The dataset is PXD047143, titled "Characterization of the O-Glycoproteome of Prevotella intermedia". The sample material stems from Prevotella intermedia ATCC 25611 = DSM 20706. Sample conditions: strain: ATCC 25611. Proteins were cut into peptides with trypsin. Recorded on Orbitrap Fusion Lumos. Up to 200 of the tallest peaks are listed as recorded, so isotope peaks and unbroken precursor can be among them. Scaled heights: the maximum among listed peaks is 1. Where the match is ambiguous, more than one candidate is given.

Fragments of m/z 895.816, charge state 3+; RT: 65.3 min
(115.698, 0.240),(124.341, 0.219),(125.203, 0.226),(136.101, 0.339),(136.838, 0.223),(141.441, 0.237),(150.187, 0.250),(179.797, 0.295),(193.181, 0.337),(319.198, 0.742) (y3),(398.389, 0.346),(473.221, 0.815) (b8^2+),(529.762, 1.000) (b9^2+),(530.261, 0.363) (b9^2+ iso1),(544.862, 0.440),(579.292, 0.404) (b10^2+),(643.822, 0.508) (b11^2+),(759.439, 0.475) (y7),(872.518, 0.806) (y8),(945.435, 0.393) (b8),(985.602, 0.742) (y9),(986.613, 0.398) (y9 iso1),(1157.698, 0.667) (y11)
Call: TM(+15.99)LKDNPELVEEITALIQQAITAK (0.90)
Mods: oxidation on M2
Theoretical neutral mass: 2684.4306 Da
Protein match: Protein RecA (recA, A0A2G9IEI4)
Position in protein: 314-337
Residues the ladder does not order: T1-E8, E12-I13, T14-A15, Q18-I21, T22-K24